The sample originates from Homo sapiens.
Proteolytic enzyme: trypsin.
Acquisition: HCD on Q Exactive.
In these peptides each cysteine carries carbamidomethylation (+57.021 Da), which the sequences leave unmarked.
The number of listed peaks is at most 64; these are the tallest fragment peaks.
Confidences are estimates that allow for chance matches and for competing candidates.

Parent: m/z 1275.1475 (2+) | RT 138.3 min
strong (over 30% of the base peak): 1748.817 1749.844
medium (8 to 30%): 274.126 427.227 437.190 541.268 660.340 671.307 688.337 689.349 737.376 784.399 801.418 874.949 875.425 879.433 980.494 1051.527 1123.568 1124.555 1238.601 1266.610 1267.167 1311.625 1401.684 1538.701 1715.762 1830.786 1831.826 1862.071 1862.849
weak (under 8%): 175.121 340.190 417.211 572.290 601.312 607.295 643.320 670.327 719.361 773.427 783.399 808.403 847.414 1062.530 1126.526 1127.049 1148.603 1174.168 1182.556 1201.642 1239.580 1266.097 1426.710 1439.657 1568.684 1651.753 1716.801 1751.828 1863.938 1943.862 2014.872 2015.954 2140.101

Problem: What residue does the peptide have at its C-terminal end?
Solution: R (arginine).

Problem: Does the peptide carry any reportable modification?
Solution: No, none to report.

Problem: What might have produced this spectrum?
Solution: SPIENFLPLHYDYLQFAYYR, probability 0.99

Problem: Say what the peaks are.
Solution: 175.12 [y1] | 572.29 [y4] | 719.36 [y5] | 847.41 [y6] | 1123.57 [y8] | 1238.60 [y9] | 1401.68 [y10] | 1538.70 [y11] | 874.95 [y13(2+)] | 427.23 [b4] | 541.27 [b5] | 688.34 [b6] | 801.42 [b7] | 1148.60 [b10] | 1426.71 [b12] | 670.33 [b6-H2O] | 671.31 [b6-NH3] | 783.40 [b7-H2O] | 784.40 [b7-NH3] | 980.49 [b16-H2O(2+)] | 660.34 [a6] | 773.43 [a7] | 1266.61 [parent-NH3(2+)] | 340.19 [int(PIE)]

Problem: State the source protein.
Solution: Prolyl 3-hydroxylase 2 (P3H2, Q8IVL5), residues 299 to 318.

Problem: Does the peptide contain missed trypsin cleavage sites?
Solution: No, none.

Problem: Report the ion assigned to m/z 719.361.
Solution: mz=719.361; ion=y5; description=the last 5 residues (FAYYR), charge 1+